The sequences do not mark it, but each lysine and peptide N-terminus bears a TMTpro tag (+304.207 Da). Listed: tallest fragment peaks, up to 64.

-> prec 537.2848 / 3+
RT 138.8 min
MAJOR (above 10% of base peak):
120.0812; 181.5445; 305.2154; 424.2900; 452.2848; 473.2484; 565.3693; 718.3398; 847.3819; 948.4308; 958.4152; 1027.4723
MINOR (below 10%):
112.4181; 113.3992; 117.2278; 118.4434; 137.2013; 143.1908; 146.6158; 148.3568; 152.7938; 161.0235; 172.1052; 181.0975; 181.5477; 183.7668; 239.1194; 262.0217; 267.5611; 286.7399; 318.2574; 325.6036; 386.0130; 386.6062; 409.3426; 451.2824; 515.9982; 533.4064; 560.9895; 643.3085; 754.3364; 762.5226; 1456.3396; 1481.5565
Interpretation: FLPTELREDEG
Estimated confidence: 0.99
Calculated mass: 1608.8320 Da; Bonds covered: 5 of 10; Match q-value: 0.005; Protein: Talin 2 (Tln2, A0A1L1SQ51); Protein positions: 2534-2544; Organism: Mus musculus; Observed mass: 1608.833 Da
Assignments: 120.0812 is immonium F | 305.2154 is intact tag | 424.2900 is a1 | 452.2848 is b1 | 565.3693 is b2 | 718.3398 is y6 | 847.3819 is y7 | 948.4308 is y8 | 1027.4723 is y9-H2O

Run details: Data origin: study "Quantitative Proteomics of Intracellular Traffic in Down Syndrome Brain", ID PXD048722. The sample was obtained from Mus musculus. Sample conditions: strain: Ts65Dn x B6C3F1 offspring; material: cerebral cortex synaptic fraction; extract: Triton-insoluble synaptic fraction. Proteolytic enzyme: trypsin. The mass spectrometer was Orbitrap Fusion.